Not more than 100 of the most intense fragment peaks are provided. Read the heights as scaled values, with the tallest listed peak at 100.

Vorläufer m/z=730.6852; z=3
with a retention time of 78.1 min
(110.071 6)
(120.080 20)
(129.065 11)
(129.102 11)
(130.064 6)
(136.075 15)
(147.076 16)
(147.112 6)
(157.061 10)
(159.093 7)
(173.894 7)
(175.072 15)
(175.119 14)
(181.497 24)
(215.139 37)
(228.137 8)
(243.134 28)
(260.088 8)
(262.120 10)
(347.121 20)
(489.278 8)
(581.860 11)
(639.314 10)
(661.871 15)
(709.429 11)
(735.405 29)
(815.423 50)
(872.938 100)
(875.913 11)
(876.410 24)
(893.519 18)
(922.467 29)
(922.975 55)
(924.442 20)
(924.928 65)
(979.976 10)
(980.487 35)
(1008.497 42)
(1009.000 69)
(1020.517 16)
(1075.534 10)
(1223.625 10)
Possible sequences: {"SSGDVDC[Carbamidomethyl]FC[Carbamidomethyl]LRPSPGGLLPR": "near certain"}
Modified residues: carbamidomethylation on C7 and carbamidomethylation on C9
Precursor mass error: -0.9 ppm
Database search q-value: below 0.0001
From protein: PRELI family protein (TGME49_254250, S8GT35)
Protein positions: 330-349
Observed mass: 2189.034 Da
Order taken from the database: L10-R11, P12-S13, P14-P19
Annotation: immonium F at 120.080 | a2 at 147.076 | b2-18 at 157.061 | b2 at 175.072 | y1 at 175.119 | int SGD at 260.088 | b4 at 347.121 | y11^2 at 581.860 | y12^2 at 661.871 | y7 at 709.429 | y13^2 at 735.405 | y14^2 at 815.423 | y15^2 at 872.938 | y9 at 893.519 | y16^2 at 922.467 | y16^2 M+1 at 922.975 | y17^2 at 979.976 | y18^2 at 1008.497 | y18^2 M+1 at 1009.000

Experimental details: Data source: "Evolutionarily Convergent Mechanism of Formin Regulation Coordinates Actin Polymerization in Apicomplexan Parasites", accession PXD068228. The biological source of the sample is Toxoplasma gondii ME49. Sample details: strain: ME49; extract: in-gel tryptic digest. The peptides result from digestion with trypsin. Spectra were acquired on Orbitrap Eclipse.